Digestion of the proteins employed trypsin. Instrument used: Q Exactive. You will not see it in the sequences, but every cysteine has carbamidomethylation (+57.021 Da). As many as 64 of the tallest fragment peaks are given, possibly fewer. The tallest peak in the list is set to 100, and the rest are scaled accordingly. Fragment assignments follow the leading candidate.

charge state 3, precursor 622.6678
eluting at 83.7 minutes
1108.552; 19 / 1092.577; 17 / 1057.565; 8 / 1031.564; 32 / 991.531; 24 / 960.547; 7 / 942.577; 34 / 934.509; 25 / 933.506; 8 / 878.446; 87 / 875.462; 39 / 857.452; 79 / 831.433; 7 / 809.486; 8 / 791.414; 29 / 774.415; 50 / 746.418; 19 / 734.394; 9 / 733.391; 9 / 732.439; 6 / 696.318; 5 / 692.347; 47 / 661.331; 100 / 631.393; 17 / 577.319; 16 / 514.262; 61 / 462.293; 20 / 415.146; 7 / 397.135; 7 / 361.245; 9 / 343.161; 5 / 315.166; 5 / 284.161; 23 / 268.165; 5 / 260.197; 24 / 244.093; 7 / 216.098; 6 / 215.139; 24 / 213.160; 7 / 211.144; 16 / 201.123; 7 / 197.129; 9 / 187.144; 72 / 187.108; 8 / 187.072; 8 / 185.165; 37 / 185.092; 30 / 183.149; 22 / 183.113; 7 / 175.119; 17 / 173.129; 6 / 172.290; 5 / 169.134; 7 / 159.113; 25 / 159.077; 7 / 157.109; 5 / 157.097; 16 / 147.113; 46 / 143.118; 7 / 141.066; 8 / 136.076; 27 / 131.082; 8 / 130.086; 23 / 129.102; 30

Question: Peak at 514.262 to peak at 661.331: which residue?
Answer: The gap comes to 147.069. The residue that fits is phenylalanine (F), residue mass 147.068.

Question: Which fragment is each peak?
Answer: 129.102 y1-H2O, 130.086 y1-NH3, 147.113 y1, 159.113 internal SV-CO, 173.129 internal IS-CO, 183.113 internal IS-H2O, 187.108 internal SV, 187.144 internal IT-CO, 197.129 internal IT-H2O, 201.123 internal IS, 215.139 internal IT, 260.197 y2, 361.245 y3, 462.293 y4, 514.262 b4, 577.319 y5, 661.331 b5, 692.347 y6, 746.418 a6, 774.415 b6, 791.414 y7, 857.452 b7-H2O, 875.462 b7, 878.446 y8, 991.531 y9, 1057.565 b9-H2O, 1092.577 y10

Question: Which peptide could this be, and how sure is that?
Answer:
* RIEDFITISVDDTTLK (confident)

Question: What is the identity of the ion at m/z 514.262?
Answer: The ion observed at m/z 514.262 is b4. It represents the first 4 residues (RIED), charge 1+.

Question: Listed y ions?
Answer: y1, y2, y3, y4, y5, y6, y7, y8, y9 and y10.